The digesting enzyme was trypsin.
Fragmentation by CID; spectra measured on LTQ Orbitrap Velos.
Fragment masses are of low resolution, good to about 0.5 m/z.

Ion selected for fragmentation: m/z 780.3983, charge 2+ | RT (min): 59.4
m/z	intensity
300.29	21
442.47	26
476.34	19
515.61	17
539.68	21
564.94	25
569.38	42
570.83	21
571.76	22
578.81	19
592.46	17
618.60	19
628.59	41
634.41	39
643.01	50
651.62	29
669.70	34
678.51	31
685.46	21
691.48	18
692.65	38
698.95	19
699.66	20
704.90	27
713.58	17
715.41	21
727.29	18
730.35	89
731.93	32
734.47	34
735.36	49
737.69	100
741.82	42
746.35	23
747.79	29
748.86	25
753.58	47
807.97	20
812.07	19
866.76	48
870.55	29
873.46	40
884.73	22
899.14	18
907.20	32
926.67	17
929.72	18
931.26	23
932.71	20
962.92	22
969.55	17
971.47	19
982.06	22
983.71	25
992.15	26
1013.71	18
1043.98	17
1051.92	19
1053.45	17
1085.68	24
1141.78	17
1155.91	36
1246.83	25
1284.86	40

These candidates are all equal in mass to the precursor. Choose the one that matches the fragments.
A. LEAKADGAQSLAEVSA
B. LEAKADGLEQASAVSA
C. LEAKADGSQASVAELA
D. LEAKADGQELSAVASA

Pick A, LEAKADGAQSLAEVSA. The matched b and y ions number 12 for A, 8 for B, 7 for C and 9 for D.

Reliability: high
Peak assignments: 643.01 [b(13)++]; 628.59 [b(6)]; 1284.86 [b(13)]; 692.65 [b(14)++]; 1155.91 [b(12)]; 442.47 [b(4)]; 1246.83 [y(13)]; 884.73 [b(9)]; 685.46 [b(7)]; 932.71 [y(10)]; 476.34 [y(5)]